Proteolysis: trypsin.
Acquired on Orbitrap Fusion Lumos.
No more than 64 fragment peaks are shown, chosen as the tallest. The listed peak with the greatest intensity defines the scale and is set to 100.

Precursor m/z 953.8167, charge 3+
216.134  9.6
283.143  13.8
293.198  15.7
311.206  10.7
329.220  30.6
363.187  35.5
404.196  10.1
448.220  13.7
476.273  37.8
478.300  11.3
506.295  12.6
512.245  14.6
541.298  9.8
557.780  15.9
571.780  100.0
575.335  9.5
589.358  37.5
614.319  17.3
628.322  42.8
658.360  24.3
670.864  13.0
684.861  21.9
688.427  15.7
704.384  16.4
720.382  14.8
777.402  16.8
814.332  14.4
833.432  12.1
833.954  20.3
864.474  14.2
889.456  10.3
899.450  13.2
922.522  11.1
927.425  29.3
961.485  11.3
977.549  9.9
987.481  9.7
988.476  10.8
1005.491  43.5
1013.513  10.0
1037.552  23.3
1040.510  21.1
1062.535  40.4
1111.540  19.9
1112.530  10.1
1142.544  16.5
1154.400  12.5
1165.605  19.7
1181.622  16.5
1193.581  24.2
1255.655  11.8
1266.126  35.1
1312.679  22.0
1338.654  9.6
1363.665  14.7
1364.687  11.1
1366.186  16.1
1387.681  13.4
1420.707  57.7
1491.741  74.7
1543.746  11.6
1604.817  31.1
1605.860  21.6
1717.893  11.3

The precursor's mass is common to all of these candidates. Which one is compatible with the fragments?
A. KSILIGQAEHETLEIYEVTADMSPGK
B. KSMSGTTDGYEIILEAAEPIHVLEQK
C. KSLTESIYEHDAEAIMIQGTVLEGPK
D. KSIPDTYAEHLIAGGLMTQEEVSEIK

Candidate D: KSIPDTYAEHLIAGGLMTQEEVSEIK. How many b and y ions does each candidate match? 4 for A, 2 for B, 4 for C and 27 for D.

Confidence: 99%
Peak annotations: 216.134 b2+, 311.206 b3-H2O+, 329.220 b3+, 476.273 y4+, 541.298 b5+, 571.780 b10++, 575.335 y5+, 628.322 b11++, 684.861 b12++, 704.384 y6+, 720.382 b13++, 777.402 b15++, 833.432 y7+, 833.954 b16++, 899.450 b17++, 961.485 y8+, 987.481 b9-H2O+, 988.476 b9-NH3+, 1005.491 b9+, 1062.535 y9+, 1142.544 b10+, 1193.581 y10+, 1255.655 b11+, 1266.126 y23++, 1363.665 y12+, 1366.186 y25++, 1420.707 y13+, 1491.741 y14+, 1604.817 y15+, 1717.893 y16+